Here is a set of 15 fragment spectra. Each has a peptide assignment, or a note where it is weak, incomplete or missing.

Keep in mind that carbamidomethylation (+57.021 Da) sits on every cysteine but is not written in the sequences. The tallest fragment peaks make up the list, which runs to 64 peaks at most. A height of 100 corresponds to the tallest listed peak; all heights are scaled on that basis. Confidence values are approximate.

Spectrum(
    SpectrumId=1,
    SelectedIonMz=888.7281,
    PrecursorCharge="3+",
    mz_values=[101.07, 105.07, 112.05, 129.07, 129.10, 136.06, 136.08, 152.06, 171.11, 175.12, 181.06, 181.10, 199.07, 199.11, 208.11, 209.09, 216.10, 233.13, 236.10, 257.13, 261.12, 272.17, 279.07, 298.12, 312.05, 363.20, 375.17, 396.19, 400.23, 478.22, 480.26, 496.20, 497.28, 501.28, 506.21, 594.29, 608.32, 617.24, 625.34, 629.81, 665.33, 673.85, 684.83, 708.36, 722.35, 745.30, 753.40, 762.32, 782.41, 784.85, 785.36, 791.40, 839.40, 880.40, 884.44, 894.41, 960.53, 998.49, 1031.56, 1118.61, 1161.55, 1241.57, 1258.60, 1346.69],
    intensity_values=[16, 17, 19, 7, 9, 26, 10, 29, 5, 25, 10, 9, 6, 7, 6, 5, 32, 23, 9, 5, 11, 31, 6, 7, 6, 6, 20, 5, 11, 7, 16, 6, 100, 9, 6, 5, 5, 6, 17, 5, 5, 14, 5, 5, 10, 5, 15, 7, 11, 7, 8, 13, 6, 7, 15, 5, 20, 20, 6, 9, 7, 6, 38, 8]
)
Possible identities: unassigned

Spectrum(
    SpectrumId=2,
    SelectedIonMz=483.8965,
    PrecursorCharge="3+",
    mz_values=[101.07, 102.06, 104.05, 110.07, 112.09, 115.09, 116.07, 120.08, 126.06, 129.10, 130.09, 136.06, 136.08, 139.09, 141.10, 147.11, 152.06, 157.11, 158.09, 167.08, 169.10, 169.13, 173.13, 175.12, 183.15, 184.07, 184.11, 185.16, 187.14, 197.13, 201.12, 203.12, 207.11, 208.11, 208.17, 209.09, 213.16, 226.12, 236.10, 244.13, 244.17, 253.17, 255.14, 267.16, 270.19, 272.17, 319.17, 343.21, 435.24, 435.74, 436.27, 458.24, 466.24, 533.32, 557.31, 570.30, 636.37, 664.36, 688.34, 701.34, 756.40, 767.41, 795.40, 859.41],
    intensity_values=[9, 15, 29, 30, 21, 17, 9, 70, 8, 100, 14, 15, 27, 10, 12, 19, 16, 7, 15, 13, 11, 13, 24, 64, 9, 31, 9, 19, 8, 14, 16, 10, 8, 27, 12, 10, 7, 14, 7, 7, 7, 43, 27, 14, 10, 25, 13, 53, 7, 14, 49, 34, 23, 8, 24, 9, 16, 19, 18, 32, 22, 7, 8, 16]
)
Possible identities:
- RLPS[Phospho]PMMVDAPR, probability 99%
Fragment assignments: 104.05 M immonium, 112.09 R-NH3 immonium, 157.11 y1-H2O, 158.09 y1-NH3, 175.12 y1, 253.17 b2-NH3, 255.14 y2-NH3, 267.16 b5-H3PO4^2+, 270.19 b2, 272.17 y2, 343.21 y3, 436.27 b4-H3PO4, 458.24 y4, 533.32 b5-H3PO4, 557.31 y5, 664.36 b6-H3PO4, 688.34 y6, 795.40 b7-H3PO4

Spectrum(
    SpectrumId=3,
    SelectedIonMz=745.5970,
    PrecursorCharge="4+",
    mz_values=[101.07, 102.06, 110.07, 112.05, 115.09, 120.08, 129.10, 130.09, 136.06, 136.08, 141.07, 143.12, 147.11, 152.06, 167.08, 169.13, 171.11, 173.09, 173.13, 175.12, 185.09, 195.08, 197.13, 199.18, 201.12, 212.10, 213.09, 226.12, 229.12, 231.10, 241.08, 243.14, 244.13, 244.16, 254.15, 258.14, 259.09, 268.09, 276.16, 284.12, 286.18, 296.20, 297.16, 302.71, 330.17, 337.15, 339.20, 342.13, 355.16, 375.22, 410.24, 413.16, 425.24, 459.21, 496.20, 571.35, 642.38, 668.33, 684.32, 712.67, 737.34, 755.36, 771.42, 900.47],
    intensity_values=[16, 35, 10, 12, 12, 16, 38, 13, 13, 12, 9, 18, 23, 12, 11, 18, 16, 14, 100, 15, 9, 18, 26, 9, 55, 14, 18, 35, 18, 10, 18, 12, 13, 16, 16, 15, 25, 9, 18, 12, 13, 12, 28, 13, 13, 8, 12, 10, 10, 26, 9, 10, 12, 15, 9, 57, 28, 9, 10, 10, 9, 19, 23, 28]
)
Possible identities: not identified

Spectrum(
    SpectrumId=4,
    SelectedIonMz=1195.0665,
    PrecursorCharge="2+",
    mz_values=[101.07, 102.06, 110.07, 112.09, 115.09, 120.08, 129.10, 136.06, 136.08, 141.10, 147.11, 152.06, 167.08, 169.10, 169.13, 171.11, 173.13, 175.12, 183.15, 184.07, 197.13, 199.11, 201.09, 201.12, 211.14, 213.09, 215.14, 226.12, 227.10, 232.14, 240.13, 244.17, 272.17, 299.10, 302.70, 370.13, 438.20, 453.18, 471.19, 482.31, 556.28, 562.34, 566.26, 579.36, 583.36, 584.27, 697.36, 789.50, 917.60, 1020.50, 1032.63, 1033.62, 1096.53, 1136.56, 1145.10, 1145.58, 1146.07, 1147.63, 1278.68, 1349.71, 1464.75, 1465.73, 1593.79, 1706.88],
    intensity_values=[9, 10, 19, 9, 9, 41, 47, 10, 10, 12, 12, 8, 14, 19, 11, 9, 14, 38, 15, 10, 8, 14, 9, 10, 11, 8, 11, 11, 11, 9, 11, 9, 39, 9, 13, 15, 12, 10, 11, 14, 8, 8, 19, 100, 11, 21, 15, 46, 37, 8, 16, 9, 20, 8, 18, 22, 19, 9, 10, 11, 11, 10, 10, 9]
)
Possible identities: not identified

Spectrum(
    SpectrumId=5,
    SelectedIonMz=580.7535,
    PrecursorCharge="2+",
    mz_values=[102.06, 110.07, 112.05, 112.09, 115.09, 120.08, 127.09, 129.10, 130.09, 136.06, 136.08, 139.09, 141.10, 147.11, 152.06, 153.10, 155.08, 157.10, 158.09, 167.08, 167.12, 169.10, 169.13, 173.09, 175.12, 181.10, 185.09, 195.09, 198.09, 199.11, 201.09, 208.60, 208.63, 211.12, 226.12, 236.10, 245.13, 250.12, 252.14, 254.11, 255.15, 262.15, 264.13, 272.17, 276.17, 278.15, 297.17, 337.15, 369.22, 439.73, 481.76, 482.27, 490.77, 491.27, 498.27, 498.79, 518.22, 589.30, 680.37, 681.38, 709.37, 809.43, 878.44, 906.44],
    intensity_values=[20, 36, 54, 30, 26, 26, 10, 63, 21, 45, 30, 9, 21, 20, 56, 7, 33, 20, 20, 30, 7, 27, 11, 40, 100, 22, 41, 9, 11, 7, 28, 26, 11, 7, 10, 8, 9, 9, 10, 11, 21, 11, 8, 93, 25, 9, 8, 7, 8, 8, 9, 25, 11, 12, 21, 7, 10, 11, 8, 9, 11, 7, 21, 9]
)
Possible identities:
- SPS[Phospho]ETGFISR, probability 90%
- S[Phospho]PSETGFISR, probability 5%
Fragment assignments (best match): 102.06 E immonium, 112.09 R-NH3 immonium, 120.08 F immonium, 157.10 a2, 158.09 y1-NH3, 167.08 b2-H2O, 175.12 y1, 185.09 b2, 245.13 y2-NH3, 254.11 b3-H3PO4, 262.15 y2, 439.73 y8-H3PO4^2+, 680.37 y6, 809.43 y7, 878.44 y8-H3PO4

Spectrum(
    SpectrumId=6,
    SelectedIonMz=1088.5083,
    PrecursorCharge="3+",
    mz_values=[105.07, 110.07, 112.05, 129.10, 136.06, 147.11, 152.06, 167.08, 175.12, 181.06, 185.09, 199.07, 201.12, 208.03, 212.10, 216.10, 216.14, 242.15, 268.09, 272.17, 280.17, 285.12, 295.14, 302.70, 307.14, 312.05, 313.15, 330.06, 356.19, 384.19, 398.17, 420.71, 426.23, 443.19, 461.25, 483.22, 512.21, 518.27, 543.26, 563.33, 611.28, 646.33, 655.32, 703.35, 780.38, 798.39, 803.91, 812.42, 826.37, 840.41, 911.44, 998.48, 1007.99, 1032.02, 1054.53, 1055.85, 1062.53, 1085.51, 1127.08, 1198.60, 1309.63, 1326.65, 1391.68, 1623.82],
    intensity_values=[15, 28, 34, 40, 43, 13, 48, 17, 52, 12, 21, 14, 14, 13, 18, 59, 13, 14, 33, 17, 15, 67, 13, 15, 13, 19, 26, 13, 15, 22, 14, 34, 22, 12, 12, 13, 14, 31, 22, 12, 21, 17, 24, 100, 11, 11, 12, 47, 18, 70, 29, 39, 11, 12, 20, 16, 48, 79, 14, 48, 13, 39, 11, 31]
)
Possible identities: not identified

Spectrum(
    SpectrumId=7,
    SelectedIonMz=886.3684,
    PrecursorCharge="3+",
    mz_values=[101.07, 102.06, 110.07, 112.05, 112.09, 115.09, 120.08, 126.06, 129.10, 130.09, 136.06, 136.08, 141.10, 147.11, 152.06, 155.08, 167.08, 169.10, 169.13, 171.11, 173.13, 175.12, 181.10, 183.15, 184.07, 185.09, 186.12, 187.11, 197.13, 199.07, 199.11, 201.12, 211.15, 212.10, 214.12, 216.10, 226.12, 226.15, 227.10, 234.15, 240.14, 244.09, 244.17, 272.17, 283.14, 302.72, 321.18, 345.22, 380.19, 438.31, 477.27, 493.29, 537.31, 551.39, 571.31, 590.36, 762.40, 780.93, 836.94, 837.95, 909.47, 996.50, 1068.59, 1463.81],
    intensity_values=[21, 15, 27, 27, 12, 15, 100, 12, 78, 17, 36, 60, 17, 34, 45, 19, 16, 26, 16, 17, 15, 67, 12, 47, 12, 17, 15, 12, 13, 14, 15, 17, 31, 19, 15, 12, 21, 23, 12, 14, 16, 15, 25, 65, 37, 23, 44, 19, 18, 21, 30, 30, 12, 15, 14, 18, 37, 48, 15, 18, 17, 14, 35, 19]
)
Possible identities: none found

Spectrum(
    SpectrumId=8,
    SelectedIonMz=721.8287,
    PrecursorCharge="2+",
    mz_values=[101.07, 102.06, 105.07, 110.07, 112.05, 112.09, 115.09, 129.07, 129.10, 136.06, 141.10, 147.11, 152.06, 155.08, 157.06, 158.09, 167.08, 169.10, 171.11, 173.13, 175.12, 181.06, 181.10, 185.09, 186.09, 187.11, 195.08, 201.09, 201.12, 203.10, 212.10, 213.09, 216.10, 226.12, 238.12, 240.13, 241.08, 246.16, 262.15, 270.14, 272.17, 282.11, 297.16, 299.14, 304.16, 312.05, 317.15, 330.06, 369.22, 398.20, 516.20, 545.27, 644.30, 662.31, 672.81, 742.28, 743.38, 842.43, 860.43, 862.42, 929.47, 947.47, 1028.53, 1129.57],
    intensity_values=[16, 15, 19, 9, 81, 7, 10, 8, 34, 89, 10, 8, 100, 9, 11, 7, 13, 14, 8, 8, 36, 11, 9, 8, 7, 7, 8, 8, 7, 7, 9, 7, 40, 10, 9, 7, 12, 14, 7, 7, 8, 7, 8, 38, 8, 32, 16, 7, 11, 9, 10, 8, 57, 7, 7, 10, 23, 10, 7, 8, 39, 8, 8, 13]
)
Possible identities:
- SQTVSVVPS[Phospho]SESR, probability 60%
- SQTVSVVPSS[Phospho]ESR, probability 30%
Fragment assignments (best match): 101.07 Q immonium, 102.06 E immonium, 112.09 R-NH3 immonium, 158.09 y1-NH3, 175.12 y1, 216.10 b2, 262.15 y2, 299.14 b3-H2O, 317.15 b3, 398.20 b4-H2O, 644.30 y6-H3PO4, 742.28 y6, 743.38 y7-H3PO4, 842.43 y8-H3PO4, 929.47 y9-H3PO4, 1028.53 y10-H3PO4

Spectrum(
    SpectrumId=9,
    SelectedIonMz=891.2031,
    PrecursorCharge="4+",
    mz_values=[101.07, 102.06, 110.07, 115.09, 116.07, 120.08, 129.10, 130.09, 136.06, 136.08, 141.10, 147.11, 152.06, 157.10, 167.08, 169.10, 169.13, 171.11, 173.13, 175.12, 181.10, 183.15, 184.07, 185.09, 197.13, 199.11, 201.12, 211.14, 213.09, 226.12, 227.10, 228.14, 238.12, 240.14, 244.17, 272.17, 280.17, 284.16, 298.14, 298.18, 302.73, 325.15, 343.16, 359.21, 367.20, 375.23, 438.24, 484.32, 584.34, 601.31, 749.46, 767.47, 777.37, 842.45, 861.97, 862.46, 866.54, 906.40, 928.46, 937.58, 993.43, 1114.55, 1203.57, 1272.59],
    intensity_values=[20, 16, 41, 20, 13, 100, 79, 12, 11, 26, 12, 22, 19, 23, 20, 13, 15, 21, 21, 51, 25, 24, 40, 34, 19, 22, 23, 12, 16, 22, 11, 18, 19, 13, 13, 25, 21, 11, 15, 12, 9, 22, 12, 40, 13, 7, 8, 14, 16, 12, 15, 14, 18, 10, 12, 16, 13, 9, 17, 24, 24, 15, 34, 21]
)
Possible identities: unassigned

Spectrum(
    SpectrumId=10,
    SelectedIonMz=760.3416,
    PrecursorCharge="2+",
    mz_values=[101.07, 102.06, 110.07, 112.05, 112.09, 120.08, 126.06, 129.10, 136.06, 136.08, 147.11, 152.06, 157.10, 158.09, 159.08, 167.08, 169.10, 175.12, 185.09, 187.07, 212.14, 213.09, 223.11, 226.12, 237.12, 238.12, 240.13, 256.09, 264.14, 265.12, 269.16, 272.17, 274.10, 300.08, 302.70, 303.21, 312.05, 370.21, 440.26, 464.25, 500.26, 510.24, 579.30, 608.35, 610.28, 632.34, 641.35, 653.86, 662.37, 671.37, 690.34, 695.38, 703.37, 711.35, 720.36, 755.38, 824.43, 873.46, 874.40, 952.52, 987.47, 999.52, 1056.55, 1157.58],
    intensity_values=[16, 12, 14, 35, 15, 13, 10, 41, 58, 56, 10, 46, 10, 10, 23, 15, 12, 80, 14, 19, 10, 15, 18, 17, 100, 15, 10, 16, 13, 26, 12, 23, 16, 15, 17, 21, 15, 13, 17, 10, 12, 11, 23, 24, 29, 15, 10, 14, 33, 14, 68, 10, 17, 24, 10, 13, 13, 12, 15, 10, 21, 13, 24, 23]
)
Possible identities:
- TYTGGS[Phospho]IGAAEEKR, probability 99%
Fragment assignments: 102.06 E immonium, 112.09 R-NH3 immonium, 136.08 Y immonium, 158.09 y1-NH3, 175.12 y1, 237.12 a2, 265.12 b2, 303.21 y2, 500.26 y10-H3PO4^2+, 579.30 y12-H3PO4^2+, 632.34 y5, 703.37 y6, 711.35 precursor-H3PO4^2+, 873.46 y8, 999.52 y10-H3PO4, 1056.55 y11-H3PO4, 1157.58 y12-H3PO4

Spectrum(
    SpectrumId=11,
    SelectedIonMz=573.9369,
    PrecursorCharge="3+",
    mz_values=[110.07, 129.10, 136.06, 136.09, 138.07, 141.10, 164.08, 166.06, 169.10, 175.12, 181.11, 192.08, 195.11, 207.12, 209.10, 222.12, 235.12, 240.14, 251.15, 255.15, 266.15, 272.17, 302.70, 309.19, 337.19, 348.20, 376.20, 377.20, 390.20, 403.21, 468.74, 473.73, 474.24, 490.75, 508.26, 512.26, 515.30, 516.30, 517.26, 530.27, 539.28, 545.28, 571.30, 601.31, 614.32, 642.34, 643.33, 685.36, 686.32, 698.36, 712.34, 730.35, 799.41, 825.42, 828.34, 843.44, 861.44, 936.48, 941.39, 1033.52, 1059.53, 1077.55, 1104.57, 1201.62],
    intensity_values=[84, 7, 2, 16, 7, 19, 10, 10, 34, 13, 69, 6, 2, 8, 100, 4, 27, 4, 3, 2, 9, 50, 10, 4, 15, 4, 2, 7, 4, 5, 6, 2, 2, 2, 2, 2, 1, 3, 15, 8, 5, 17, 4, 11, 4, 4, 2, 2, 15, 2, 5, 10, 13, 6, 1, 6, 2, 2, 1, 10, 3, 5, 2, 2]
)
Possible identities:
- HAPAPAPHLSSNTS[Phospho]PR, probability 75%
- HAPAPAPHLSS[Phospho]NTSPR, probability 15%
- HAPAPAPHLS[Phospho]SNTSPR, probability 5%
Fragment assignments (best match): 110.07 H immonium, 141.10 int(AP-CO), 169.10 int(AP), 175.12 y1, 181.11 a2, 207.12 int(PH-CO), 209.10 b2, 235.12 int(PH), 240.14 int(APA), 251.15 int(HL), 255.15 y2-NH3, 266.15 int(PAP), 272.17 y2, 337.19 int(APAP), 348.20 int(PHL), 377.20 b4, 390.20 b8^2+, 403.21 int(PAPH), 474.24 b5, 490.75 y9-H3PO4^2+, 516.30 int(PAPHL), 539.28 y10-H3PO4^2+, 545.28 b6, 571.30 int(PAPAPH), 642.34 b7, 643.33 y6-H3PO4, 730.35 y7-H3PO4, 828.34 y7, 843.44 y8-H3PO4, 1077.55 y10-H3PO4

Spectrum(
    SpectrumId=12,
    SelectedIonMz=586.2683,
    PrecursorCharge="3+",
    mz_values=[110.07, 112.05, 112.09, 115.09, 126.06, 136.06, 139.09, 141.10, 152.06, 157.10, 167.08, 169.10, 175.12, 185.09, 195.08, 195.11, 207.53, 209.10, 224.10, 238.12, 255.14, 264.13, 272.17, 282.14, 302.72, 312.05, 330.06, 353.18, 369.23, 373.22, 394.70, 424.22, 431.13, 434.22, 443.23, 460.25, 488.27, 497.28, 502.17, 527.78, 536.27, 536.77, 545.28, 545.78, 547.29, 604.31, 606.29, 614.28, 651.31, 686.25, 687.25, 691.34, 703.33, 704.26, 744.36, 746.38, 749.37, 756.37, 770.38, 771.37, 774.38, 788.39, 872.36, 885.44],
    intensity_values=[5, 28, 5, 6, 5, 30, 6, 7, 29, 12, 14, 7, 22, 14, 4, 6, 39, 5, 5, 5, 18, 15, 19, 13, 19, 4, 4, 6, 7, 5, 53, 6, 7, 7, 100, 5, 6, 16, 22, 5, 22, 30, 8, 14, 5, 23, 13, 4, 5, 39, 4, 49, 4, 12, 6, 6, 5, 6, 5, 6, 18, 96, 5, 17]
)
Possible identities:
- APS[Phospho]PSPSPAPPSGSSTPR, probability 50%
- APSPS[Phospho]PSPAPPSGSSTPR, probability 30%
- APSPSPS[Phospho]PAPPSGSSTPR, probability 15%
Fragment assignments (best match): 112.09 R-NH3 immonium, 141.10 a2, 157.10 int(PS-CO), 167.08 int(PS-H2O), 169.10 b2, 175.12 y1, 185.09 int(PS), 195.11 int(PP), 238.12 b3-H3PO4, 255.14 y2-NH3, 264.13 int(PSP-H2O), 272.17 y2, 282.14 int(PSP), 353.18 int(PSPA), 373.22 y3, 394.70 y8^2+, 434.22 y9-H2O^2+, 443.23 y9^2+, 460.25 y4, 502.17 b5-H2O, 547.29 y5, 604.31 y6, 606.29 b7-H3PO4, 686.25 b7-H2O, 687.25 b7-H2O isotope, 691.34 y7, 704.26 b7, 770.38 y8-H2O, 771.37 y8-NH3, 774.38 b9-H3PO4, 788.39 y8, 872.36 b9, 885.44 y9

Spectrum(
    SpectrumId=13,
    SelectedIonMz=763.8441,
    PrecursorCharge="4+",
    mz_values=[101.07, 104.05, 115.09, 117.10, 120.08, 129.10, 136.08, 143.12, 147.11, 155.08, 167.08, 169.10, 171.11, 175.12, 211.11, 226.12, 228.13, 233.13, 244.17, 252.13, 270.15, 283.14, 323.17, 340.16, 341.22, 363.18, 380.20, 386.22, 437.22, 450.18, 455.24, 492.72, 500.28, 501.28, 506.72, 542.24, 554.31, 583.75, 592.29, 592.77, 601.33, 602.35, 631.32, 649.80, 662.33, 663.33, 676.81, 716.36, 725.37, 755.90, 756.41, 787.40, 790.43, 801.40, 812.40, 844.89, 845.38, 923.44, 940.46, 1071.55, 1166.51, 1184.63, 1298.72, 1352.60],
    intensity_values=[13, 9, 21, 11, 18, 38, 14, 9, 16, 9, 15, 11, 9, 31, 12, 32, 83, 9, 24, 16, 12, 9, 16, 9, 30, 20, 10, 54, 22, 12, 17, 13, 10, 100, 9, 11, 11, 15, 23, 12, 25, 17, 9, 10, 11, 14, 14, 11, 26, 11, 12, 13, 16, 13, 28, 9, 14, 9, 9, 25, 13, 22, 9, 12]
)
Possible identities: unassigned

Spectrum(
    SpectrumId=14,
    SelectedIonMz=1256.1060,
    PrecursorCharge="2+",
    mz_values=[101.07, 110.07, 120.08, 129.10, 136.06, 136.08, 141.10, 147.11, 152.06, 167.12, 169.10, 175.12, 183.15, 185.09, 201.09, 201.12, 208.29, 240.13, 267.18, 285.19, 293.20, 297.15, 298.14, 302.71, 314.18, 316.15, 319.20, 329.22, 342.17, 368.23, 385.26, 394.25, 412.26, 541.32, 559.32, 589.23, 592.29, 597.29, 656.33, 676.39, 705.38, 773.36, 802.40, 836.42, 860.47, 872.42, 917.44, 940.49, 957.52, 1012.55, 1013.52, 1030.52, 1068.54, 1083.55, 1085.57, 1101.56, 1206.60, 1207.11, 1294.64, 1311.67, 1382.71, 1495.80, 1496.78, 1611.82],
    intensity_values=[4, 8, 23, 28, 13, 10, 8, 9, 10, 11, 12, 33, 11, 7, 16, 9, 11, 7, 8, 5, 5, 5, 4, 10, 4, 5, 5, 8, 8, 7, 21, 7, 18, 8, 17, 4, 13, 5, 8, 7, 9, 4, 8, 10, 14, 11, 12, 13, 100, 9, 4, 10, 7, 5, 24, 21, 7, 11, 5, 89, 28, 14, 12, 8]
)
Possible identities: no reliable match

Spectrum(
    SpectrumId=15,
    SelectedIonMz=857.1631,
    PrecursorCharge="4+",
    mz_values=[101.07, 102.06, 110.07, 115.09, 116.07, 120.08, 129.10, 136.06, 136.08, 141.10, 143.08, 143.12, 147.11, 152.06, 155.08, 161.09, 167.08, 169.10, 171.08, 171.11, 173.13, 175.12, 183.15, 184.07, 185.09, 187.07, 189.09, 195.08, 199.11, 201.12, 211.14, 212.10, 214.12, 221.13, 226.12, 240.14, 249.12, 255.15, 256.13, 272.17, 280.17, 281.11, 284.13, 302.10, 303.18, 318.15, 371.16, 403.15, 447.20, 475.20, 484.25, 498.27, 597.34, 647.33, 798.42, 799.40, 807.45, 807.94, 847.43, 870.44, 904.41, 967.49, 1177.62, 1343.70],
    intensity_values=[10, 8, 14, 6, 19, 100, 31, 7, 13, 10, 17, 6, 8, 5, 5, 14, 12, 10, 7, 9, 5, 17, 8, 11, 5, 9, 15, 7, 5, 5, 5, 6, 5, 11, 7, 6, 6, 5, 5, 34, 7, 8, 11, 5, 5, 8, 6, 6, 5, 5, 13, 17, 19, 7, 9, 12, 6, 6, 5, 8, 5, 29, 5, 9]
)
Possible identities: none found

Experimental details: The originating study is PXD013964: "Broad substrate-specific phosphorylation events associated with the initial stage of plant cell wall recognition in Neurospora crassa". The sample under study is from Neurospora crassa. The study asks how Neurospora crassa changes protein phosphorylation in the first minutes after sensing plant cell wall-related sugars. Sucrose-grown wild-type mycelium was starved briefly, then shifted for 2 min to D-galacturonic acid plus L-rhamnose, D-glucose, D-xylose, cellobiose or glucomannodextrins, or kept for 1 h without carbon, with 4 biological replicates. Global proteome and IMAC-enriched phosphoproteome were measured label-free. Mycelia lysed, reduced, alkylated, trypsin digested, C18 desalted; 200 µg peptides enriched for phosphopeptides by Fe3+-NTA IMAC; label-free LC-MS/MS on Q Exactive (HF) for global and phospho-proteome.